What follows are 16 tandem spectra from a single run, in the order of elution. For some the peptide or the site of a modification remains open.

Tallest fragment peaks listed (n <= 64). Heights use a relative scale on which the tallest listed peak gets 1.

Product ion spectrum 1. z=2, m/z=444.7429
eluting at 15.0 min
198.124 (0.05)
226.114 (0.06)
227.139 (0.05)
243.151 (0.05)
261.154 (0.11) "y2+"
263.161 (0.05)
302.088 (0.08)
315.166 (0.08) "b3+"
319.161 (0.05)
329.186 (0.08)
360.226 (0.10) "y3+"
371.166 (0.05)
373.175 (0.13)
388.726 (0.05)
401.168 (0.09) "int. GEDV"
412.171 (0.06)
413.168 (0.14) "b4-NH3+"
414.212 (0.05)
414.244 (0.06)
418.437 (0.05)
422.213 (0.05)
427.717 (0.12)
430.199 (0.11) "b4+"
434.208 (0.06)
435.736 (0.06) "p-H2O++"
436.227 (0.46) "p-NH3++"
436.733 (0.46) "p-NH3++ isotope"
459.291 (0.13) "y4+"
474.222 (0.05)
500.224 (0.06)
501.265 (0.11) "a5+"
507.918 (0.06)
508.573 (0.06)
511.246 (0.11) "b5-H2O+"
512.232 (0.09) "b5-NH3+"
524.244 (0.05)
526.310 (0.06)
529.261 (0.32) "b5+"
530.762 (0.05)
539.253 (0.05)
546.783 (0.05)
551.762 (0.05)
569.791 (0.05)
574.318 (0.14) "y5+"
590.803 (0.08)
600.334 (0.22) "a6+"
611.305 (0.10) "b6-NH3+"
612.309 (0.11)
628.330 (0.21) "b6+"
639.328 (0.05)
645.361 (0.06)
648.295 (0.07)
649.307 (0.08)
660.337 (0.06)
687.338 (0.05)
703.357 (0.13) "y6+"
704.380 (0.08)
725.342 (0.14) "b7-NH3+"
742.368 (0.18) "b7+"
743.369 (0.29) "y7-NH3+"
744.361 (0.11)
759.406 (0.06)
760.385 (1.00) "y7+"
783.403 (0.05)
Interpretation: KGEDVVNK 0.99
Molecular formula: C37H65N11O14 | Explained intensity: 65%

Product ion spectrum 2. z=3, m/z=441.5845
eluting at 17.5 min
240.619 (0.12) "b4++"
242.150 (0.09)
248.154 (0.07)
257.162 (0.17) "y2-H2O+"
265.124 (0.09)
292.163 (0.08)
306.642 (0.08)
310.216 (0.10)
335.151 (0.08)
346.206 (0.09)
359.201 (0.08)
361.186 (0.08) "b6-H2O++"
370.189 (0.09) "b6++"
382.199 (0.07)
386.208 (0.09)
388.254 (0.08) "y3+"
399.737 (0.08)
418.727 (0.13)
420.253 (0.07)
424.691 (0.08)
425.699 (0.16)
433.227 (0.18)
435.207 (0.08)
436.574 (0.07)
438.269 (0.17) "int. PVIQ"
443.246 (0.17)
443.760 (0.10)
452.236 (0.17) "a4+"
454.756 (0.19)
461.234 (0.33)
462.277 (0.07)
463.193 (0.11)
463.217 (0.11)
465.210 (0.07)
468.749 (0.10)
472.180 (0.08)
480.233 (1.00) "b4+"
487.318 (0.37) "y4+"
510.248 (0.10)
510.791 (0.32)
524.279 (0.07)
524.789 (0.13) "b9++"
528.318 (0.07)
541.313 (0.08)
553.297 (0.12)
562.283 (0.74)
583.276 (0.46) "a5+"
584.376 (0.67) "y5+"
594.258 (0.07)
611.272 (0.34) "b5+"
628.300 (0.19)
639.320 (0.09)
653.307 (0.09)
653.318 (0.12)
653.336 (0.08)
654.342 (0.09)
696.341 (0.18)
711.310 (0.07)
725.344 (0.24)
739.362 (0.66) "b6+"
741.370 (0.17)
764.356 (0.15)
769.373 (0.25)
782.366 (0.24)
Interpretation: RHGEMKPVIQK 0.99
Molecular formula: C57H99N19O15S | Explained intensity: 41%

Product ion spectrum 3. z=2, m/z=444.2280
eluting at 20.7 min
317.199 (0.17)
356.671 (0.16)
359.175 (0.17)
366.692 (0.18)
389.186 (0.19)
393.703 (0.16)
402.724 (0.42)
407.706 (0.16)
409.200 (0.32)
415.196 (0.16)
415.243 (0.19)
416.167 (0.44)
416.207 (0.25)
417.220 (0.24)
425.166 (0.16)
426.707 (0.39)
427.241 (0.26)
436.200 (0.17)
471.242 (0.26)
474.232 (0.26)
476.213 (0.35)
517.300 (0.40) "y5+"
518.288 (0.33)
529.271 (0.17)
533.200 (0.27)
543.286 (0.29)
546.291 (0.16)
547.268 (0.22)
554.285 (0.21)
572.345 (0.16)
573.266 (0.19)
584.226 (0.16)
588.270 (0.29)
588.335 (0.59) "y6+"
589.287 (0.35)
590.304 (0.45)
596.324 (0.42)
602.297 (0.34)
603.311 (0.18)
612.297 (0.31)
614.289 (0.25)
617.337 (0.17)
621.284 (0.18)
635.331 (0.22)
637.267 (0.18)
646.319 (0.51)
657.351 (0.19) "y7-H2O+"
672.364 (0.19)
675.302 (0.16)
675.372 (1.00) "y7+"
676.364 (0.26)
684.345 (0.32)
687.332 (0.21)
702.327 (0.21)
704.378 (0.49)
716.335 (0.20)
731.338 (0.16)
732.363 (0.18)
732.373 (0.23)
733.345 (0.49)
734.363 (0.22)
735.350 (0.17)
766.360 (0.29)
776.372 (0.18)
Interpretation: DPSAGEAIK 0.90
Molecular formula: C37H62N10O15 | Explained intensity: 13%

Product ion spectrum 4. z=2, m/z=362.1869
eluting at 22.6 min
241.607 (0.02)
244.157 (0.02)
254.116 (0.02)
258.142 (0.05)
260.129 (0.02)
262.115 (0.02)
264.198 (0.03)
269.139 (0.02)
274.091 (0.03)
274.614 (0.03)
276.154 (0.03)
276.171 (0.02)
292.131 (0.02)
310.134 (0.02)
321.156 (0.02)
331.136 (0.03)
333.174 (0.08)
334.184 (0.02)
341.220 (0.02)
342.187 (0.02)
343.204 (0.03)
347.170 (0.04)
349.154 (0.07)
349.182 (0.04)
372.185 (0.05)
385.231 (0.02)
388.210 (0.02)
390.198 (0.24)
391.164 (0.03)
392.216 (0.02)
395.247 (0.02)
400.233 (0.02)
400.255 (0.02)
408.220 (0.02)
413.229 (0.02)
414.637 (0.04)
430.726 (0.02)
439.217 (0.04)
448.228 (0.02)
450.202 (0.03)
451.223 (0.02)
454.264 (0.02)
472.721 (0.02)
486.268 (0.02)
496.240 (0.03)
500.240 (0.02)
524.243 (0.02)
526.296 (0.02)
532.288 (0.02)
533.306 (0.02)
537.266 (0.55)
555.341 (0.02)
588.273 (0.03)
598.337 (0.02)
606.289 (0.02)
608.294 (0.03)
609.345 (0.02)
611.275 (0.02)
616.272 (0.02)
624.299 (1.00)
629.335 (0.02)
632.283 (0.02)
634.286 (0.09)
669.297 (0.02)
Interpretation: no reliable match

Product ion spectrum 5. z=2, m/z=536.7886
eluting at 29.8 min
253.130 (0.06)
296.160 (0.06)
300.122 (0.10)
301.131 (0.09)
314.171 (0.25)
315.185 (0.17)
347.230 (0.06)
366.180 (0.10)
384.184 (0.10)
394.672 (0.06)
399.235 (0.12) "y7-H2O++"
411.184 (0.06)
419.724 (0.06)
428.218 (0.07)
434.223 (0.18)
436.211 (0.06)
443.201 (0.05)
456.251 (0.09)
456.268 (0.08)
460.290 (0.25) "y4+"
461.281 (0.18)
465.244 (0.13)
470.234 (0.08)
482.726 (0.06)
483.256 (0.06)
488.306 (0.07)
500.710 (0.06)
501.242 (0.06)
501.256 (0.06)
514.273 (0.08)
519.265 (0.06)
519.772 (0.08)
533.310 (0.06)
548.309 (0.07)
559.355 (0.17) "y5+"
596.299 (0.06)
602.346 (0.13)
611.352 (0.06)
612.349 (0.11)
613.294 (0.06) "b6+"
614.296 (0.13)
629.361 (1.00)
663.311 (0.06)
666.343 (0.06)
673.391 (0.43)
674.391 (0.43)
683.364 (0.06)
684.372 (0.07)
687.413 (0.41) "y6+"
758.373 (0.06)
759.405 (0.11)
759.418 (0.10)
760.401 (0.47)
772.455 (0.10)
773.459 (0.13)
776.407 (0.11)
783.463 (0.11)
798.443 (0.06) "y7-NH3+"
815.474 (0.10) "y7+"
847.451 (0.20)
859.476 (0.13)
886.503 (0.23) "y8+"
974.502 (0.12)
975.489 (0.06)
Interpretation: DAAQQVLTAR 0.85
Molecular formula: C44H77N15O16 | Explained intensity: 16%

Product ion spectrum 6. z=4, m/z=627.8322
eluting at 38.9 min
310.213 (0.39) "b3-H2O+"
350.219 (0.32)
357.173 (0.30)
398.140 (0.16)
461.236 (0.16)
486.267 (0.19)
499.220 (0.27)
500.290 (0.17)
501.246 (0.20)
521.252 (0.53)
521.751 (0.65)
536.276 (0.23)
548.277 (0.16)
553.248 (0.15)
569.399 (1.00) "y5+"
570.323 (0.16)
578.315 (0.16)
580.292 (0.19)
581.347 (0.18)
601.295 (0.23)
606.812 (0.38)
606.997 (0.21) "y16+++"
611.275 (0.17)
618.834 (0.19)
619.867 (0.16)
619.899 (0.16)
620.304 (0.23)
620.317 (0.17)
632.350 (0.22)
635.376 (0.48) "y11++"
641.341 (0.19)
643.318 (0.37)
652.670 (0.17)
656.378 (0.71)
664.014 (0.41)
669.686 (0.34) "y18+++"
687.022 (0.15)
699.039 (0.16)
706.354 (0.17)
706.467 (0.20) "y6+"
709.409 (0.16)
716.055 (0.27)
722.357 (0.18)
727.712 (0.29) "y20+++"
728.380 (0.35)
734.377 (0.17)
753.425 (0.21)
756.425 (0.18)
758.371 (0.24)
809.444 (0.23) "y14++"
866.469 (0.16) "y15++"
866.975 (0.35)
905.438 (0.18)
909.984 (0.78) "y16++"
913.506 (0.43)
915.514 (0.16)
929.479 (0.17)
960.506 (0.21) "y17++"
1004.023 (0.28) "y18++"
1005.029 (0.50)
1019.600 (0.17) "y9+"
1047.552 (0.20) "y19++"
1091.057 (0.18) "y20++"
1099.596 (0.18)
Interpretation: LTISSSTSNNSFHIQNAHPVILK 0.90
Molecular formula: C110H178N32O35 | Explained intensity: 30%

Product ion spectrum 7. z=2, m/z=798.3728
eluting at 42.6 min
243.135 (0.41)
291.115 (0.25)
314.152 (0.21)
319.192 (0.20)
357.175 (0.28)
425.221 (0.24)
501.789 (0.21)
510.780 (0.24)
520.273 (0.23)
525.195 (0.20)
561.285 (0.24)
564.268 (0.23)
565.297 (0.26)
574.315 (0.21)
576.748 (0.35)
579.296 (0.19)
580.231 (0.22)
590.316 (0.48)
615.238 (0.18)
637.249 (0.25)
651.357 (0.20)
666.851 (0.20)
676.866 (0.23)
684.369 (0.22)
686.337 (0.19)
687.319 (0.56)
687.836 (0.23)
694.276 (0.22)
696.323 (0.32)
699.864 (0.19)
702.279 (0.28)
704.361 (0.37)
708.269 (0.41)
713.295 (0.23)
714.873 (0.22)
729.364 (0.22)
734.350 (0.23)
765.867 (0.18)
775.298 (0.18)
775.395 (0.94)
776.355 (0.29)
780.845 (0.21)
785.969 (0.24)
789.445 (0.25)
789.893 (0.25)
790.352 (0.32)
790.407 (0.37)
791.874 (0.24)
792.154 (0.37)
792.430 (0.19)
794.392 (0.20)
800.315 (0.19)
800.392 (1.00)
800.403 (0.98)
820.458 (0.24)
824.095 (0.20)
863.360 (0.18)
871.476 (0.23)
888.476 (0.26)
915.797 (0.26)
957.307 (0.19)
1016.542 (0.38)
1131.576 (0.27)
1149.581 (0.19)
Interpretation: unidentified

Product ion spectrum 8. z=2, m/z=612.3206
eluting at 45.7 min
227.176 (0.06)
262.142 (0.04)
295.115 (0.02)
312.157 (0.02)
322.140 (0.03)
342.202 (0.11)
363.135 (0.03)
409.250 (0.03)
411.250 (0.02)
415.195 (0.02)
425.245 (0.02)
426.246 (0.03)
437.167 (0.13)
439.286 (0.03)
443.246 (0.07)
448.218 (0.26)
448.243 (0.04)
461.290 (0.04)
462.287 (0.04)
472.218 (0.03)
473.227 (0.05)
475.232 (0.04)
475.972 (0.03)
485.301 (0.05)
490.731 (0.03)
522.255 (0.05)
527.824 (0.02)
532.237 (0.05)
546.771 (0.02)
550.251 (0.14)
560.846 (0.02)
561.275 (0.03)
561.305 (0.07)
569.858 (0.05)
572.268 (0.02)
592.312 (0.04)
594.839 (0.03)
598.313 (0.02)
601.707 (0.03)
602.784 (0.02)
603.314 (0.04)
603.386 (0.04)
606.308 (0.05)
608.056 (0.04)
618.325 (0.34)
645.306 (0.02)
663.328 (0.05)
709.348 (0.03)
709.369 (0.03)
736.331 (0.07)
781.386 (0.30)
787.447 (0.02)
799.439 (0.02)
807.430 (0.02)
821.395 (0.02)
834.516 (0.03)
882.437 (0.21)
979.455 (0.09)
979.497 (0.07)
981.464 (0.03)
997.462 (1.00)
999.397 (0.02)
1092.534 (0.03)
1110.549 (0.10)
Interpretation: not identified

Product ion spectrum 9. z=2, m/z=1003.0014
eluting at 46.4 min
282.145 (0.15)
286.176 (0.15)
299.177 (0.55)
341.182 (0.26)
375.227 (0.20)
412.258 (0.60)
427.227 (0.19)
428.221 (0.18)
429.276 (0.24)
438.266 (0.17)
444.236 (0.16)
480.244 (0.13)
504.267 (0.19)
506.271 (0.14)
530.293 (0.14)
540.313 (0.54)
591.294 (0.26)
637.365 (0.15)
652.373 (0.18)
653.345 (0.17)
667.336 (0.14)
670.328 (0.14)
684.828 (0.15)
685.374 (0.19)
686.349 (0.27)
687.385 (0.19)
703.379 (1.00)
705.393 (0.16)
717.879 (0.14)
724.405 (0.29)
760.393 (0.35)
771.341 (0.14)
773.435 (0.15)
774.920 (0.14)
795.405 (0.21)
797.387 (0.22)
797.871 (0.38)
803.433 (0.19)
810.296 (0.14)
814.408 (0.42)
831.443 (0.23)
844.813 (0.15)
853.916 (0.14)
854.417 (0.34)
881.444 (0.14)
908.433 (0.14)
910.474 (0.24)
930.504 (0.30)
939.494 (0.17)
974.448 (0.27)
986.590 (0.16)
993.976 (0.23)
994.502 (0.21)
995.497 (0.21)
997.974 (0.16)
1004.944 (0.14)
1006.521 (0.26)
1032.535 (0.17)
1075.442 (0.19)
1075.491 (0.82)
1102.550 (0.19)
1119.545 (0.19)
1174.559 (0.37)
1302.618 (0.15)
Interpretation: unknown

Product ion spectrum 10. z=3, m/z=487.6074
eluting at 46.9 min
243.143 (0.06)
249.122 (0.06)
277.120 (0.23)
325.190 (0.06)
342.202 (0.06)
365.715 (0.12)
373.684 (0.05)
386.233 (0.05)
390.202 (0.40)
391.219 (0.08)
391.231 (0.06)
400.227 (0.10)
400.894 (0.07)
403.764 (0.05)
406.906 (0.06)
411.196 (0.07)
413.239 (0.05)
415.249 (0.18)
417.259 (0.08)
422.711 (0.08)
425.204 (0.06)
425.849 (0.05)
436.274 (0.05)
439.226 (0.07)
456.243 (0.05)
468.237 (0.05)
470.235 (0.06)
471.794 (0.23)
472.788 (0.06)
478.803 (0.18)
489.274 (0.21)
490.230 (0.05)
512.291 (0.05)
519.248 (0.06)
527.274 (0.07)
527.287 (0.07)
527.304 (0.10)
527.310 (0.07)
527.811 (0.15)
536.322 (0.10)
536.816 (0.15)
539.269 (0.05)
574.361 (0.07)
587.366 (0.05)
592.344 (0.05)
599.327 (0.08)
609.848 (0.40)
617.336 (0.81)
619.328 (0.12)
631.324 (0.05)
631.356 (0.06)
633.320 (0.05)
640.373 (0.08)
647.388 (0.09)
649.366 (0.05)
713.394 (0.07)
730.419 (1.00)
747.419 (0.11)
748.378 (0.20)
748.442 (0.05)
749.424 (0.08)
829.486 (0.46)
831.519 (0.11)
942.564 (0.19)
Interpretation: unknown

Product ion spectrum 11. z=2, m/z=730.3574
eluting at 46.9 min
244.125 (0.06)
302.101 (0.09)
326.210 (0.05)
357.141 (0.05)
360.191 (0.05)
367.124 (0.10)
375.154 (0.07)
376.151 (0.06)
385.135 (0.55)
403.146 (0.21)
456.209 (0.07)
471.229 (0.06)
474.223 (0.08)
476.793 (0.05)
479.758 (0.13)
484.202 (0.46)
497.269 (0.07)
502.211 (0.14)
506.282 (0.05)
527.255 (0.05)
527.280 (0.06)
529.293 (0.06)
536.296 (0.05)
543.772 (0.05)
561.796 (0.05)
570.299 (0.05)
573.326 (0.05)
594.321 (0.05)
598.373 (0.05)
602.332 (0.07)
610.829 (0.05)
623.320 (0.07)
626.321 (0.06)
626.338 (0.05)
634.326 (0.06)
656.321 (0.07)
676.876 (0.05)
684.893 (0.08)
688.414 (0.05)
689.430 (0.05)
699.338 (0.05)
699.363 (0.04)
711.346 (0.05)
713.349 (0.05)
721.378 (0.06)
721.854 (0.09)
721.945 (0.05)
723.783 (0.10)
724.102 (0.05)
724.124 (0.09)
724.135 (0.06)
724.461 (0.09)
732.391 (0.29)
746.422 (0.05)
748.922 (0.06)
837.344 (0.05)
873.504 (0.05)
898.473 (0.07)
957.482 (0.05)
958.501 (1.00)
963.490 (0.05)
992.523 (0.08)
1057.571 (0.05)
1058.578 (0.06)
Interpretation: none found

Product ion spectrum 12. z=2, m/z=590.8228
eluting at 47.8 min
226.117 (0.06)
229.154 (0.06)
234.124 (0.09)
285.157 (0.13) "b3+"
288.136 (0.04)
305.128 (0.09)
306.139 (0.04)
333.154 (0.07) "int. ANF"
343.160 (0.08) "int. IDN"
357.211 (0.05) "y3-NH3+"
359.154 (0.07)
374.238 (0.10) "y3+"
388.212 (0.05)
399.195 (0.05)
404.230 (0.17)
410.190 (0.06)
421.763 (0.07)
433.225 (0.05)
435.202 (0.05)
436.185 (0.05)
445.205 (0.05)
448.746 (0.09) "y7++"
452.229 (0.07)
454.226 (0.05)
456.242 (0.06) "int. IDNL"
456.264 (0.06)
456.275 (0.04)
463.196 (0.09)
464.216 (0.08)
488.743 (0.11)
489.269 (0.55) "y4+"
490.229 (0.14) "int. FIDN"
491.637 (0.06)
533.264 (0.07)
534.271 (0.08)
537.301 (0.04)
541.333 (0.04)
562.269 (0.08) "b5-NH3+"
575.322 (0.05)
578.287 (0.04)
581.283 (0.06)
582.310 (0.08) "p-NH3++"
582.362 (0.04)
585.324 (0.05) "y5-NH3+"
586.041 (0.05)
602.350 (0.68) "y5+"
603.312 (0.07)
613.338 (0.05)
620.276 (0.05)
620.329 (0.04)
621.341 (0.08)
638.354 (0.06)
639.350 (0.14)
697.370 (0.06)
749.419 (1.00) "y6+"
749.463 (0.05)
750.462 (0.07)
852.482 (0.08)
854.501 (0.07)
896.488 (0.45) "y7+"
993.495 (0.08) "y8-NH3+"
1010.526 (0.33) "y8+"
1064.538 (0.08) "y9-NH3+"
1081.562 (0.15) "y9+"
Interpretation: VANFFIDNLK 0.99
Molecular formula: C56H85N13O15 | Explained intensity: 60%

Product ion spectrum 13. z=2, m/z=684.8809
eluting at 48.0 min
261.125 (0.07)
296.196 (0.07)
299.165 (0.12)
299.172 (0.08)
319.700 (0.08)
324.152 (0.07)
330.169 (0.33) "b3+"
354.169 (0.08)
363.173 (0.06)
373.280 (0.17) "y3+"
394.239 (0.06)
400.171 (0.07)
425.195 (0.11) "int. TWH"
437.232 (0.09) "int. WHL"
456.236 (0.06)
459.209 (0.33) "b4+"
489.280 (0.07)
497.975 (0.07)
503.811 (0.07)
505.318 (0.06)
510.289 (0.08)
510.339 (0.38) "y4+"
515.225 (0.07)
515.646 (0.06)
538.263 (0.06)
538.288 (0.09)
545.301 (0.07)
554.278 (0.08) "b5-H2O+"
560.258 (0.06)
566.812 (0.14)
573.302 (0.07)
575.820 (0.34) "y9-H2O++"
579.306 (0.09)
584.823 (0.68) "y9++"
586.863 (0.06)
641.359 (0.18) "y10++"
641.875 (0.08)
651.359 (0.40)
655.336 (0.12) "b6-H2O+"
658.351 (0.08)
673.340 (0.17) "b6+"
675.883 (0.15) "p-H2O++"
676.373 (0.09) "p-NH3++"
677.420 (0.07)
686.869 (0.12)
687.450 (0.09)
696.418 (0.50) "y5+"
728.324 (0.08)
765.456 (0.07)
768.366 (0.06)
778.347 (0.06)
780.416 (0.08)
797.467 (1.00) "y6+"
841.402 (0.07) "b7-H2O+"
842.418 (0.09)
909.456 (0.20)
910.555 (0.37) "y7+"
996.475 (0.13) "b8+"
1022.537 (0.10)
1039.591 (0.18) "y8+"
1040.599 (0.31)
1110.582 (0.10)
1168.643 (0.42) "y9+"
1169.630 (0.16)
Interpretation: SIEELTWHLIK 0.99
Molecular formula: C64H101N15O18 | Explained intensity: 59%

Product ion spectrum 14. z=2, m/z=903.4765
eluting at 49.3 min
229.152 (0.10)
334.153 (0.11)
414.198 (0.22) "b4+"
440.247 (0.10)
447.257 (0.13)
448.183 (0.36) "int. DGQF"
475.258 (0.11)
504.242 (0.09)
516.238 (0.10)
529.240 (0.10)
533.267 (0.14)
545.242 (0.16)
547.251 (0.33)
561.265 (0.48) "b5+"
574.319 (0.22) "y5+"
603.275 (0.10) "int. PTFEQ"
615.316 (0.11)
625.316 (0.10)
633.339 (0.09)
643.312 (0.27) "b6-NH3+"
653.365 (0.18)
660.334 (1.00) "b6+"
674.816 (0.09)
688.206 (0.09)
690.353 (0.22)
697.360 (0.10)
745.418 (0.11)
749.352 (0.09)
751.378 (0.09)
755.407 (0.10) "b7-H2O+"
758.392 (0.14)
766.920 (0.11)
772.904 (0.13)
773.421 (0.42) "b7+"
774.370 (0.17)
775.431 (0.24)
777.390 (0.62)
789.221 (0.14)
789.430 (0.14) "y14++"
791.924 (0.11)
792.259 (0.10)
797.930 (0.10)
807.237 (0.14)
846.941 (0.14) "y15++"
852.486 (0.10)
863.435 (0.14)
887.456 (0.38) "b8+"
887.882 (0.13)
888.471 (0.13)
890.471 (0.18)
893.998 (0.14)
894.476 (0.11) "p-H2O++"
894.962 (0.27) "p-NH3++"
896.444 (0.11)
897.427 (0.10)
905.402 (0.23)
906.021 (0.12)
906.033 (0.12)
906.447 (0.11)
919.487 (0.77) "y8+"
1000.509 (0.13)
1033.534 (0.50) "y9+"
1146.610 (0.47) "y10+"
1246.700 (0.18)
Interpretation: IDGQFVINPTFEQLGK 0.99
Molecular formula: C83H128N20O25 | Explained intensity: 47%

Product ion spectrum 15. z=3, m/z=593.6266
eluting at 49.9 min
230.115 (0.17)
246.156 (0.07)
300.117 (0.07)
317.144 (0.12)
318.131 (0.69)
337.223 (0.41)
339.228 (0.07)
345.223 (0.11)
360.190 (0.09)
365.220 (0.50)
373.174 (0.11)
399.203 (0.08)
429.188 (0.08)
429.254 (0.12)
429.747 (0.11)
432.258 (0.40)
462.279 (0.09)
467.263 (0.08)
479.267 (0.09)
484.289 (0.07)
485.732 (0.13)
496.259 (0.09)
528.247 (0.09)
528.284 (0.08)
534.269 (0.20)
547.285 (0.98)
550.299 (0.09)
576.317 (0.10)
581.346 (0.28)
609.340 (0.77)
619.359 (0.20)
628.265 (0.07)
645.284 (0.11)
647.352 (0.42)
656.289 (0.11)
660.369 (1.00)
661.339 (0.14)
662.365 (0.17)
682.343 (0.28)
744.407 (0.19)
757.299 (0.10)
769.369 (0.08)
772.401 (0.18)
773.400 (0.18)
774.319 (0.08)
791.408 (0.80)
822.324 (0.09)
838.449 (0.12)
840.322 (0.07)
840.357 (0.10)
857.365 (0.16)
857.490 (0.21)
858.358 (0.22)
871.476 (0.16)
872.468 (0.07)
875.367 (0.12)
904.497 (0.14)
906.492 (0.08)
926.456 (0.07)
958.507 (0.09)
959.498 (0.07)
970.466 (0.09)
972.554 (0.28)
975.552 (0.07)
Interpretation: not identified

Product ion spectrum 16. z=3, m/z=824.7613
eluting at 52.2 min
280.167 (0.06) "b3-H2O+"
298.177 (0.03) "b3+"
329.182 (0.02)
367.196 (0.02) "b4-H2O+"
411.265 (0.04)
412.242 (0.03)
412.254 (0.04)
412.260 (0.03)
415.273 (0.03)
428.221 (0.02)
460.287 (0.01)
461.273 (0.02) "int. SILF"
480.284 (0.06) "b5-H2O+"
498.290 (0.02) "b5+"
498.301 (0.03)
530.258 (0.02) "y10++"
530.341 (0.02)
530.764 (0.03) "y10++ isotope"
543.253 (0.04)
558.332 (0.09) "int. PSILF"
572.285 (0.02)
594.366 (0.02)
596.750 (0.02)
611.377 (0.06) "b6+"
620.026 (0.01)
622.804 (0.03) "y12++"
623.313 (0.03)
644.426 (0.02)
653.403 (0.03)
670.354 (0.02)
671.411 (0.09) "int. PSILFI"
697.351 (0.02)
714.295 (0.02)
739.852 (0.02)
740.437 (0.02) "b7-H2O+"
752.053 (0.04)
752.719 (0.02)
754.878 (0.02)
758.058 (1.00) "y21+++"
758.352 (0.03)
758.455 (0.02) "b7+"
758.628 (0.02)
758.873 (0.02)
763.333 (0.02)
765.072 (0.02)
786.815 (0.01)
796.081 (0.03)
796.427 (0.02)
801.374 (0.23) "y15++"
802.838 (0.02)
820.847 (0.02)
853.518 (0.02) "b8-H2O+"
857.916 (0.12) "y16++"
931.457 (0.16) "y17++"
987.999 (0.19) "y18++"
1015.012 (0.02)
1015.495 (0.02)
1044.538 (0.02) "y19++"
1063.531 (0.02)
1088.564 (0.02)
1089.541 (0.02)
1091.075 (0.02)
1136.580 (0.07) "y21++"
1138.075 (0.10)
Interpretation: SIPSILFIPMEGKPEMAQGAMPK 0.90
Molecular formula: C111H182N26O31S3 | Explained intensity: 69%

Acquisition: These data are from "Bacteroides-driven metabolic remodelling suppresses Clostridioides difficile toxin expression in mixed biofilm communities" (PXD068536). The sample is from Phocaeicola dorei CL02T00C15. Experimental condition: strain: CL02T00C15; medium: SAB+ broth. Enzyme used for proteolysis: trypsin. Analysis was carried out on timsTOF Pro.